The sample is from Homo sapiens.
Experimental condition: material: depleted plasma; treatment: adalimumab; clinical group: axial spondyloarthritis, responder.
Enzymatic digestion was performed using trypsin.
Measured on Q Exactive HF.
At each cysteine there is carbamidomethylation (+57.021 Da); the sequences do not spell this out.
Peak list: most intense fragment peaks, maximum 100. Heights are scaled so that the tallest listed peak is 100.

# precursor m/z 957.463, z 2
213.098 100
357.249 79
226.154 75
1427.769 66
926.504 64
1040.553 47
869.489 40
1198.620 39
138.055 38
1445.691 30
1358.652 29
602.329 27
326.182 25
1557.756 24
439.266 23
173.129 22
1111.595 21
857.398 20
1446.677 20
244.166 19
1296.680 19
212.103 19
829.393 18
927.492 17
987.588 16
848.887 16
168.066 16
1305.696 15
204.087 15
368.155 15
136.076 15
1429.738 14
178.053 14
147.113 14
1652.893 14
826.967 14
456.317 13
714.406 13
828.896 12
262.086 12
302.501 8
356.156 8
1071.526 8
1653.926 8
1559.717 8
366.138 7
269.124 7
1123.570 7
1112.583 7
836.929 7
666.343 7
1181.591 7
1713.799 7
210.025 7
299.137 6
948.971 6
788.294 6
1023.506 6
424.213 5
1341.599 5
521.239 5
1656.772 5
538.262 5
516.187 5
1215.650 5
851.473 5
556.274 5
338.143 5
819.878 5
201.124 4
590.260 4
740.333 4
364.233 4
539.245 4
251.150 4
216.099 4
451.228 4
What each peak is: 213.098 y_2+, 326.182 y_3+, 439.266 y_4+, 602.329 y_5+, 869.489 y_8+, 926.504 y_9+, 1040.553 y_10+, 1111.595 y_11+, 1198.620 y_12+, 1358.652 y_13+, 1445.691 y_14+, 1559.717 y_15+, 1656.772 y_16+, 828.896 y_16++, 1713.799 y_17+, 857.398 y_17++, 201.124 b_2+, 556.274 b_6+, 1181.591 y_12-NH3+, 819.878 y_16-H2O++, 848.887 y_17-NH3++, 451.228 b_5-H2O+, 538.262 b_6-H2O+, 539.245 b_6-NH3+, 173.129 a_2+, 212.103 int PN, 251.150 int IH, 269.124 int GPN, 299.137 int PNS, 356.156 int GPNS, 364.233 int LIH, 136.076 Imm-Y, 829.393 y_16++ M+1
Possible identities:
#1 SLGPNSCSANGPGLYLIHG (secure, 99%)
Formula: C82H128N24O27S | Species: Homo sapiens | Measured neutral mass: 1912.911 Da | Stretches of unproven order: S1-L2, P12-L14, H18-G19